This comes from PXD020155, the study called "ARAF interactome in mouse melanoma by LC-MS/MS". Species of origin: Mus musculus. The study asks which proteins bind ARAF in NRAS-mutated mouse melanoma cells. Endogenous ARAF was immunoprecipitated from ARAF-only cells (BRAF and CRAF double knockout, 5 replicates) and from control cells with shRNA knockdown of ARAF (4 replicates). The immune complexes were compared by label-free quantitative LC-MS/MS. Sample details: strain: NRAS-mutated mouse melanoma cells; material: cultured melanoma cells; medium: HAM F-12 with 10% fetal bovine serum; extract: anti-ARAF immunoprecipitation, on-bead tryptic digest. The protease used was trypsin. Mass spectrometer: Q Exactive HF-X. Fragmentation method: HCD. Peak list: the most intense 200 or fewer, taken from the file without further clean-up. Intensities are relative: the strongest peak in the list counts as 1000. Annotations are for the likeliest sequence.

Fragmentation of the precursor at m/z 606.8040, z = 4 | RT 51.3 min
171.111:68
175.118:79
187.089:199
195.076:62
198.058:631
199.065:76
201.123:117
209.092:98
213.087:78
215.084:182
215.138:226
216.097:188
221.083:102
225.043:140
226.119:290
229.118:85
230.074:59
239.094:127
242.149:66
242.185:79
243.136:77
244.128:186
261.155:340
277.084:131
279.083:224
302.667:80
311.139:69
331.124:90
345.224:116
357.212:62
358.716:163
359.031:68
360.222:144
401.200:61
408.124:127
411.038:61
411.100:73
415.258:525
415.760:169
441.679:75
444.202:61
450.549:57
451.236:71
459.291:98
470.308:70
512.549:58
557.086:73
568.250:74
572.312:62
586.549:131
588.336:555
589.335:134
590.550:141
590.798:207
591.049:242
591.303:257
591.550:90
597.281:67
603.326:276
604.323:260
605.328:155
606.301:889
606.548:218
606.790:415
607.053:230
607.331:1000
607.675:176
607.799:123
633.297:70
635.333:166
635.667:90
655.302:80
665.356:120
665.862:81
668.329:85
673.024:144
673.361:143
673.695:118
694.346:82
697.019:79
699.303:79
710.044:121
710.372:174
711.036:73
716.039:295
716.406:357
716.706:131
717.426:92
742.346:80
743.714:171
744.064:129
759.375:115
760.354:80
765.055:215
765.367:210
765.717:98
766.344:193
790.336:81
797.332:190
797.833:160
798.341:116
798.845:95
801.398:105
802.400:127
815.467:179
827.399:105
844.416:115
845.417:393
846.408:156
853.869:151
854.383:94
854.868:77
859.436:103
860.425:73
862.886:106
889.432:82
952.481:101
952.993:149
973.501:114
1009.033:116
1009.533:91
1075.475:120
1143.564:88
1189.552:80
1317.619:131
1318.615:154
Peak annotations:
- y2 +NK, 261.155
- y3 +V, 360.222
- y4 +V, 459.291
- y5 +E, 588.336
- y6^2 +K, 358.716
- y7^2 +L, 415.258
- y16^2, 952.481
- y16^3, 635.333
- y17^2 +I, 1009.033
- y17^3, 673.024
- y18^3 +E, 716.039
- y19^3 +M(+15.99), 765.055
- b2 +MM(+15.99), 279.083
- b3 +E, 408.124
- b10^2, 633.297
- y2-NH3, 244.128
- b2-CH4SO, 215.084
- precursor-CH4SO^4, 590.798
- TND internal, 331.124
- DLK internal, 357.212
- y7^2 iso1, 415.760
- y5 iso1, 589.335
- precursor-CH4SO^4 iso1, 591.049
- precursor-CH4SO^4 iso2, 591.303
- precursor-CH4SO^4 iso3, 591.550
- y16^3 iso1, 635.667
- y17^3 iso1, 673.361
- y17^3 iso2, 673.695
- y17^2 iso1, 1009.533
Proposed peptide: MM(+15.99)EIMTREVQTNDLKEVVNK, likely; or M(+15.99)MEIMTREVQTNDLKEVVNK, unlikely
The fragments leave the site open.
Observed mass: 2423.187 Da